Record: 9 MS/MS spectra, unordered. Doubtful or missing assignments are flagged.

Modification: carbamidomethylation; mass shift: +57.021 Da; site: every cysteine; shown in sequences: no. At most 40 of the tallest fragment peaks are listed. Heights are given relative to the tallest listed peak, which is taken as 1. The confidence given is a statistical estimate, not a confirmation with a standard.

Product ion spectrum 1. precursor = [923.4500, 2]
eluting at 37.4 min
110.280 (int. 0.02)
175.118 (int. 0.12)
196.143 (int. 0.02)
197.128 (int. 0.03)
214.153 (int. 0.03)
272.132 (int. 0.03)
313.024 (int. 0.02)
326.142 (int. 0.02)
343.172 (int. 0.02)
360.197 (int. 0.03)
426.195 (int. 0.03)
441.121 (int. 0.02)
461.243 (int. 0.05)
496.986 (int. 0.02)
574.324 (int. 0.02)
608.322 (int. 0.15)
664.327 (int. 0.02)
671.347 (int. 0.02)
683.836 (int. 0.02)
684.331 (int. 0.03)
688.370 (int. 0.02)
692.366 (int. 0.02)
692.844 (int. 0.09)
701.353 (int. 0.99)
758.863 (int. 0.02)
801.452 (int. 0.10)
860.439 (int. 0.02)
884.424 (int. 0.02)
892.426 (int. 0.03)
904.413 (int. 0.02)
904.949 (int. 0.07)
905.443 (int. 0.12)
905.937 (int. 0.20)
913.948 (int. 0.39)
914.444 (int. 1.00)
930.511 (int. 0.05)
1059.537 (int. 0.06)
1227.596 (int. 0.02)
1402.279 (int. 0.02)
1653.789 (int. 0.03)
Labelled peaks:
175.12 y1
360.20 y3
461.24 y4
574.32 y5
688.37 y6
801.45 y7
1059.54 y9
608.32 y10²⁺
701.35 y12²⁺
758.86 y13²⁺
272.13 y2-NH3
343.17 y3-NH3
671.35 y6-NH3
664.33 y11-NH3²⁺
426.20 b4-H2O
683.84 b12-H2O²⁺
214.15 a2
913.95 parent-H2O²⁺
914.44 parent-NH3²⁺
First choice: QISDGEREELNLTANR at M+1 (strong)
Molecular formula: C74H125N25O30

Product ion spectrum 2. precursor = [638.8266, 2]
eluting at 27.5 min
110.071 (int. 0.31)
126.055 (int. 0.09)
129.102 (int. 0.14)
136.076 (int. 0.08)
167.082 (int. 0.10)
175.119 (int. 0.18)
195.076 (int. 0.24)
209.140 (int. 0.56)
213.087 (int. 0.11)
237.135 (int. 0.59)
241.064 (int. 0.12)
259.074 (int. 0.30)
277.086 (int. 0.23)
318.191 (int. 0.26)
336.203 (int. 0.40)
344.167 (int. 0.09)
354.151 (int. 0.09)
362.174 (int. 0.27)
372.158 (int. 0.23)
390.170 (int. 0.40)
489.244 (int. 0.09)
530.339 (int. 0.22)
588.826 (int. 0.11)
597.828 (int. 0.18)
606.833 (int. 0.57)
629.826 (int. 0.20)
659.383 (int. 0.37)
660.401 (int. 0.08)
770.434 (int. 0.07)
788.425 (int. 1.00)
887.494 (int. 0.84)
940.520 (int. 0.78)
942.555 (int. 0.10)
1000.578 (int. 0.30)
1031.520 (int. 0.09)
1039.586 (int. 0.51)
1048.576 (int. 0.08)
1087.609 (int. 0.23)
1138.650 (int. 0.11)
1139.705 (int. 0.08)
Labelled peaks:
175.12 y1
530.34 y5
659.38 y6
788.43 y7
887.49 y8
1000.58 y9
1087.61 y10
277.09 b2
390.17 b3
213.09 b2-CH4SO
259.07 b2-H2O
372.16 b3-H2O
362.17 a3
606.83 parent-CH4SO²⁺
629.83 parent-H2O²⁺
First choice: (+42.01)-M(+15.99)SLVEEGAVKR (strong)
Molecular formula: C53H93N15O19S; Precursor error: -8.3 ppm

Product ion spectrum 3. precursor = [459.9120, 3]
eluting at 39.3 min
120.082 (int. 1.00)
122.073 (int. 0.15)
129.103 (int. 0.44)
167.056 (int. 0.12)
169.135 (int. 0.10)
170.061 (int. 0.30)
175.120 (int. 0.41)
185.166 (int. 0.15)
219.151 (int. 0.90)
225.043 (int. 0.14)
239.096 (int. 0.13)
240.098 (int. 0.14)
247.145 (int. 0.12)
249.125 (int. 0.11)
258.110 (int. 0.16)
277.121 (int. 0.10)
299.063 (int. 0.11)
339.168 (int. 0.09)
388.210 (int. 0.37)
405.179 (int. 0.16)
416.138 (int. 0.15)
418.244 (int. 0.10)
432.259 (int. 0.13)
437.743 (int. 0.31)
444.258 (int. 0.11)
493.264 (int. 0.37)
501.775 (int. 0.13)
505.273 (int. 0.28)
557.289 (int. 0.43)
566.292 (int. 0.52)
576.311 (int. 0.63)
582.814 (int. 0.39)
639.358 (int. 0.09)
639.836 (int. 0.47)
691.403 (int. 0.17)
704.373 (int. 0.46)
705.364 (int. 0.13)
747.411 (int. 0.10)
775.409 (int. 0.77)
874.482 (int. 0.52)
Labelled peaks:
175.12 y1
418.24 y3
505.27 y4
576.31 y5
704.37 y6
775.41 y7
388.21 y7²⁺
874.48 y8
437.74 y8²⁺
501.78 y9²⁺
566.29 y10²⁺
639.84 y11²⁺
247.15 b2
493.26 y9-NH3²⁺
557.29 y10-H2O²⁺
219.15 a2
249.13 internal-FQ(+0.98)-CO
258.11 internal-Q(+0.98)Q
277.12 internal-FQ(+0.98)
405.18 internal-FQ(+0.98)Q
120.08 imm F
First choice: VFQ(+0.98)QVAQASKDR (strong) or VFQQ(+0.98)VAQASKDR (very weak)
Molecular formula: C59H96N18O20; Precursor error: +6.8 ppm

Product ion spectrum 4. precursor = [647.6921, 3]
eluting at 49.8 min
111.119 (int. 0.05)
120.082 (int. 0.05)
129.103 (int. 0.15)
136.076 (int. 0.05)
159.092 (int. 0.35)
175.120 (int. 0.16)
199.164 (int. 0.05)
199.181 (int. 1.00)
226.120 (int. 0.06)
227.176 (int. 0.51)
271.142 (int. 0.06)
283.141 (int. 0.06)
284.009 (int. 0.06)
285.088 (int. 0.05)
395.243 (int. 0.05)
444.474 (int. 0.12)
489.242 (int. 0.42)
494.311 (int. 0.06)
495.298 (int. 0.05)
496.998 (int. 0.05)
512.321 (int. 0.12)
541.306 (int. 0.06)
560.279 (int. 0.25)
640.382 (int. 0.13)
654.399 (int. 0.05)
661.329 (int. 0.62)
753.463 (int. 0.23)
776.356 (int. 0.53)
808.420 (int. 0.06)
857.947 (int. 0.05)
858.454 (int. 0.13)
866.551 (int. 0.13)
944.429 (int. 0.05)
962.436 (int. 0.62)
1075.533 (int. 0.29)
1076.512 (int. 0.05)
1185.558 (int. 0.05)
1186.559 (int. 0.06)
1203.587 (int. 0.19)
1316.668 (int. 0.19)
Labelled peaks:
175.12 y1
489.24 y4
560.28 y5
661.33 y6
776.36 y7
962.44 y8
1075.53 y9
1203.59 y10
1316.67 y11
866.55 b7
944.43 y8-H2O
1185.56 y10-H2O
1186.56 y10-NH3
159.09 imm W
First choice: (+42.01)-GKKIRLQIWDTAGQER (strong)
Molecular formula: C85H141N27O25; Precursor error: -2.4 ppm

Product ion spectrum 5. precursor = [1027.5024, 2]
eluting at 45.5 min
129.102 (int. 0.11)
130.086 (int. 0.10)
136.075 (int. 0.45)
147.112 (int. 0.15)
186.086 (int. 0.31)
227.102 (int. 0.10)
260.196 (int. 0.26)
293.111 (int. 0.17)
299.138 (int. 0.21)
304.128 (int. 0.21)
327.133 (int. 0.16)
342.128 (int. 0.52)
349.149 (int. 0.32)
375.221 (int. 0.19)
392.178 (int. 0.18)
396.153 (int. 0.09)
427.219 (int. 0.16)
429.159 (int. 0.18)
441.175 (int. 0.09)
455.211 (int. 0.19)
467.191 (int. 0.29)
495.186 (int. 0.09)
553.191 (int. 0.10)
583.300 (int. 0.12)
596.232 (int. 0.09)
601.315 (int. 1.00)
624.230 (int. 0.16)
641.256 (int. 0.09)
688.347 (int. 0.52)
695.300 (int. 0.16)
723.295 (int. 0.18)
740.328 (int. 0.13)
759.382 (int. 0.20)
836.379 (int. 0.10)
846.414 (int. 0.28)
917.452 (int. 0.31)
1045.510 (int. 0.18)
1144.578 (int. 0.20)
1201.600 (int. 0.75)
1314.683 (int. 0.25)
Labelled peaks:
147.11 y1
260.20 y2
375.22 y3
601.32 y5
688.35 y6
759.38 y7
846.41 y8
917.45 y9
1045.51 y10
1144.58 y11
1201.60 y12
1314.68 y13
186.09 b2
349.15 b3
641.26 b5
129.10 y1-H2O
130.09 y1-NH3
583.30 y5-H2O
495.19 b4-NH3
624.23 b5-NH3
723.30 b6-NH3
836.38 b7-NH3
227.10 internal-PE
293.11 internal-YE
299.14 internal-YY-CO
327.13 internal-YY
342.13 internal-PED
392.18 internal-YEV
429.16 internal-SPED
441.18 internal-NYY
455.21 internal-PEDI
136.08 imm Y
First choice: ANYYEVLGVQASASPEDIK (very strong)
Molecular formula: C91H140N22O32; Precursor error: -4.9 ppm

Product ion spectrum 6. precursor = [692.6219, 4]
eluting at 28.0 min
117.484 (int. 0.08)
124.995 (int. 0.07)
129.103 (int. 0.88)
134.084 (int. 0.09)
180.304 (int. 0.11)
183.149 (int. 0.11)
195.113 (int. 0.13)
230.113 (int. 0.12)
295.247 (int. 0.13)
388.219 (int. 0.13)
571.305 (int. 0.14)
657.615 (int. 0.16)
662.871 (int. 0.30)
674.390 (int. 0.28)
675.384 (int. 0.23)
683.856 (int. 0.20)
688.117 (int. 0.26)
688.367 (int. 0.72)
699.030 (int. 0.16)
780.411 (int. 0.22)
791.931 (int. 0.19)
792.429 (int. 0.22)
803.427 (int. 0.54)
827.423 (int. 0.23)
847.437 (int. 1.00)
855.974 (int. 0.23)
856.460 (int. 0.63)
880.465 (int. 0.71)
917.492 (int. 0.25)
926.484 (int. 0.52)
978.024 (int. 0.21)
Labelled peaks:
674.39 y5
803.43 y6
791.93 y14²⁺
780.41 y20³⁺
847.44 y15-NH3²⁺
688.12 parent-NH3⁴⁺
688.37 parent-NH3⁴⁺ iso1
792.43 y14²⁺ iso1
First choice: KVAEKEELEQGSRPAPTLEEEKIR at M+1 (weak)

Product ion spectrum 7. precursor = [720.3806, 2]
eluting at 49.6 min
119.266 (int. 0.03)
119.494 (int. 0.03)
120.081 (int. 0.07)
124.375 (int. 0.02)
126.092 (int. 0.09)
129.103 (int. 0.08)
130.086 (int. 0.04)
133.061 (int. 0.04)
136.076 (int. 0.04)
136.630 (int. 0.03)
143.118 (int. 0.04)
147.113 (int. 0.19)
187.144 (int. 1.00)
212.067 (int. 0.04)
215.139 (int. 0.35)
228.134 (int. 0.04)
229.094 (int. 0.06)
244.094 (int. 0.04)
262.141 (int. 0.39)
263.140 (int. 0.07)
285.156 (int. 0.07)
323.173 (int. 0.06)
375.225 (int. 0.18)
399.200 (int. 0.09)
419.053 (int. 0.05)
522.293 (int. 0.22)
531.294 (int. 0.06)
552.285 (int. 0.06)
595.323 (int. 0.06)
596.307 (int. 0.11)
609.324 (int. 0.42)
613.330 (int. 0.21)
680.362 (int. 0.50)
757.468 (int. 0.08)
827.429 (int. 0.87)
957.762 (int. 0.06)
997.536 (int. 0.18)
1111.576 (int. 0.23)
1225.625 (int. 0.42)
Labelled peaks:
147.11 y1
262.14 y2
375.23 y3
522.29 y4
609.32 y5
680.36 y6
827.43 y7
613.33 b5
129.10 y1-H2O
130.09 y1-NH3
595.32 b5-H2O
596.31 b5-NH3
228.13 internal-LN
120.08 imm F
First choice: (+43.01)-VLNDKFASFIDK (very strong)
Molecular formula: C66H102N16O20; Precursor error: +0.7 ppm

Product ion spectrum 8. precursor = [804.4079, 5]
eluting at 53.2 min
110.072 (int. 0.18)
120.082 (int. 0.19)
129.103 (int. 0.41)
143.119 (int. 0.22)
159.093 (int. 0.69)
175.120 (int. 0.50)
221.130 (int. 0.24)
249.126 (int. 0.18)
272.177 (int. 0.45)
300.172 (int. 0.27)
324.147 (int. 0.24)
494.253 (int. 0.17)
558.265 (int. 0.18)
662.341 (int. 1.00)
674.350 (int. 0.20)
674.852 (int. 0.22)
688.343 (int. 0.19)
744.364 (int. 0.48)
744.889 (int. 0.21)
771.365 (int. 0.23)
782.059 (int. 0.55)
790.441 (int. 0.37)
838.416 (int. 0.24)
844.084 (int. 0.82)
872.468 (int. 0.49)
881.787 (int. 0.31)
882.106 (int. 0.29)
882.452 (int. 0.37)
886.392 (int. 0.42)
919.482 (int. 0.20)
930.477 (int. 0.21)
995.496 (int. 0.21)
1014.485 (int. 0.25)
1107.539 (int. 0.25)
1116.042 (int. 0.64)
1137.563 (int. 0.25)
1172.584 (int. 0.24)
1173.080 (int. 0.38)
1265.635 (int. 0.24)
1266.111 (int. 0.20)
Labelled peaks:
175.12 y1
662.34 y6
790.44 y7
919.48 y8
1137.56 y10
872.47 y15²⁺
1116.04 y19²⁺
744.36 y19³⁺
1172.58 y20²⁺
782.06 y20³⁺
1265.64 y21²⁺
844.08 y21³⁺
881.79 y22³⁺
494.25 b4
771.37 b6
886.39 b7
1014.49 b8
558.27 b9²⁺
688.34 b11²⁺
744.89 b12²⁺
838.42 b20³⁺
1107.54 y19-NH3²⁺
143.12 a2
221.13 internal-TF-CO
249.13 internal-TF
272.18 internal-IW-CO
300.17 internal-IW
324.15 internal-WH
110.07 imm H
120.08 imm F
159.09 imm W
1173.08 y20²⁺ iso1
First choice: GIWHNYDKTFLIWINEEDHTRVISMEKGGNMKR (very strong)
Molecular formula: C179H273N51O51S2; Precursor error: +6.3 ppm

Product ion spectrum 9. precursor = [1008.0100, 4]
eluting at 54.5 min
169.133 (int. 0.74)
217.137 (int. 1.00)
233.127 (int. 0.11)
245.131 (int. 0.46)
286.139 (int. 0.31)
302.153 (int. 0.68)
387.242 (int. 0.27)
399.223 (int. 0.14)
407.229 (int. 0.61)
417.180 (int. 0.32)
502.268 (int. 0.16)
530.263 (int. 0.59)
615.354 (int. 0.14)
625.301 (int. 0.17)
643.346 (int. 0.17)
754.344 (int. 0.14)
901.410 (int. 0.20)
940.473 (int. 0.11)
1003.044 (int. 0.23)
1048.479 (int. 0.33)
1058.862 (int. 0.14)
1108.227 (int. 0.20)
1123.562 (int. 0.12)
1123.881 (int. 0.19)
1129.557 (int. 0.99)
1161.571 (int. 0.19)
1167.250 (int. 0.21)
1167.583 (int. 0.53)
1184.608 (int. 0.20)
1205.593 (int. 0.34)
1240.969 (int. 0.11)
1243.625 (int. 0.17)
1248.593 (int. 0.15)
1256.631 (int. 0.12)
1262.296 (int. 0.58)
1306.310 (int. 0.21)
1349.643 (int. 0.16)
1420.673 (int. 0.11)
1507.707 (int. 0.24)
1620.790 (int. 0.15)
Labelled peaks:
407.23 y3
625.30 y5
754.34 y6
901.41 y7
1048.48 y8
1161.57 y9
1248.59 y10
1349.64 y11
1420.67 y12
1507.71 y13
1620.79 y14
1003.04 y17²⁺
1184.61 y20²⁺
1058.86 y28³⁺
1129.56 y30³⁺
1167.25 y31³⁺
1205.59 y32³⁺
1262.30 y34³⁺
245.13 b2
302.15 b3
530.26 b5
643.35 b6
217.14 a2
502.27 a5
615.35 a6
286.14 internal-GLD
399.22 internal-GLDL
417.18 internal-MGLD
1167.58 y31³⁺ iso1
First choice: IMGLDLPDGGHLTHGFM(+15.99)TDKKKISATSIFFESMPYK (very strong)
Molecular formula: C182H282N44O53S3; Precursor error: +5.5 ppm

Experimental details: Source species: Homo sapiens. Digest: trypsin. The peptide ions were fragmented by HCD.